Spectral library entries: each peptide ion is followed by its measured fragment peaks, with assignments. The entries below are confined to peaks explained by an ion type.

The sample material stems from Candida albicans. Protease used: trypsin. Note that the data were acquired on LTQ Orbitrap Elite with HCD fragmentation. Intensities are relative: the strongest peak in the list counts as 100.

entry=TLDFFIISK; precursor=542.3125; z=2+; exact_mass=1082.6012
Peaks
mz 120.082 abund 44 [Imm-F]
mz 129.103 abund 18 [y_1-H2O]
mz 130.087 abund 8 [y_1-NH3]
mz 147.114 abund 16 [y_1]
mz 173.129 abund 5 [internal IS-CO]
mz 183.114 abund 3 [internal IS-H2O]
mz 187.145 abund 100 [a_2]
mz 197.130 abund 4 [b_2-H2O]
mz 199.182 abund 6 [internal II-CO]
mz 201.125 abund 13 [internal IS]
mz 215.140 abund 16 [b_2]
mz 216.138 abund 3 [y_2-H2O]
mz 227.177 abund 7 [internal II]
mz 229.119 abund 9 [internal LD]
mz 233.167 abund 5 [internal FI-CO]
mz 234.146 abund 14 [y_2]
mz 261.161 abund 6 [internal FI]
mz 263.105 abund 18 [internal DF]
mz 295.146 abund 6 [internal FF]
mz 330.167 abund 4 [b_3]
mz 347.232 abund 10 [y_3]
mz 376.191 abund 3 [internal LDF]
mz 410.174 abund 28 [internal DFF]
mz 460.316 abund 5 [y_4]
mz 523.258 abund 11 [internal LDFF]
mz 607.389 abund 3 [y_5]
mz 754.458 abund 4 [y_6]
mz 869.482 abund 12 [y_7]
ID confidence: 99%

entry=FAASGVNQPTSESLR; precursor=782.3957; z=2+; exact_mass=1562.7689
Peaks
mz 120.082 abund 44 [Imm-F]
mz 159.078 abund 4 [internal AS]
mz 175.120 abund 17 [y_1]
mz 191.119 abund 27 [a_2]
mz 198.088 abund 6 [internal ASG-H2O]
mz 214.120 abund 3 [internal VN]
mz 216.100 abund 4 [internal ASG]
mz 219.114 abund 45 [b_2]
mz 243.110 abund 9 [internal NQ]
mz 244.131 abund 5 [internal SGV]
mz 288.204 abund 6 [y_2]
mz 290.151 abund 12 [b_3]
mz 315.168 abund 5 [internal ASGV]
mz 358.214 abund 4 [y_3-NH3]
mz 359.175 abund 3 [b_4-H2O]
mz 375.238 abund 10 [y_3]
mz 377.187 abund 3 [b_4]
mz 386.207 abund 5 [y_7-H2O^2+]
mz 416.194 abund 3 [b_5-H2O]
mz 434.202 abund 6 [b_5]
mz 504.280 abund 4 [y_4]
mz 505.277 abund 8 [a_6]
mz 533.279 abund 6 [b_6]
mz 591.314 abund 6 [y_5]
mz 692.361 abund 6 [y_6]
mz 771.406 abund 4 [y_7-H2O]
mz 772.393 abund 6 [y_7-NH3]
mz 789.414 abund 100 [y_7]
mz 900.451 abund 7 [y_8-NH3]
mz 917.473 abund 17 [y_8]
mz 1014.492 abund 7 [y_9-NH3]
mz 1031.517 abund 53 [y_9]
mz 1130.589 abund 10 [y_10]
mz 1187.610 abund 20 [y_11]
mz 1274.641 abund 18 [y_12]
mz 1345.679 abund 11 [y_13]
ID confidence: 99%